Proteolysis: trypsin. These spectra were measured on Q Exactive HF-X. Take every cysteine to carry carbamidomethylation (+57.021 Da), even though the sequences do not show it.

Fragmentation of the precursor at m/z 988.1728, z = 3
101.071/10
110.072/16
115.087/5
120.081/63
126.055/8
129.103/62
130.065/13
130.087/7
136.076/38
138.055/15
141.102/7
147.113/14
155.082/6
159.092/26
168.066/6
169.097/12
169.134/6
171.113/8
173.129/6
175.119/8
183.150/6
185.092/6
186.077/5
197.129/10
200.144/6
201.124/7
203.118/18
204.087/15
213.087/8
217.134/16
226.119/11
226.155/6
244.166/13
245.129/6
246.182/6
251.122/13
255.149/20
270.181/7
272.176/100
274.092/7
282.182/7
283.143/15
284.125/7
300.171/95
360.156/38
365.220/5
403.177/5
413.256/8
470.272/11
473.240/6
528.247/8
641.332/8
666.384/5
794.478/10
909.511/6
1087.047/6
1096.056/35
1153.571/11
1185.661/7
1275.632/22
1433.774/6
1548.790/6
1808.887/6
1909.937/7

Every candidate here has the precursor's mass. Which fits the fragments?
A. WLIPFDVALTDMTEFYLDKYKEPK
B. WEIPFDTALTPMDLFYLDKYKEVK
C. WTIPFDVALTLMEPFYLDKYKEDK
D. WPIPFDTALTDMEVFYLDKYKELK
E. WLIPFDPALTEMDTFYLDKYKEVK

E, peptide WLIPFDPALTEMDTFYLDKYKEVK.

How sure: 99%
Ion assignments: immonium F 120.081 | y1-H2O 129.103 | y1-NH3 130.087 | immonium Y 136.076 | int PA-CO 141.102 | y1 147.113 | immonium W 159.092 | int PA 169.097 | int DP-CO 185.092 | int DP 213.087 | int PF-CO 217.134 | int PF 245.129 | y2 246.182 | a2 272.176 | int PAL 282.182 | int DPA 284.125 | b2 300.171 | int PFD 360.156 | b3 413.256 | int IPFD 473.240 | int PFDPA 528.247 | int PFDPAL 641.332 | y5 666.384 | y6 794.478 | y7 909.511 | y18-H2O++ 1087.047 | y18++ 1096.056 | y19++ 1153.571 | y9 1185.661 | y21++ 1275.632 | y11 1433.774 | y12 1548.790 | y14 1808.887 | y15 1909.937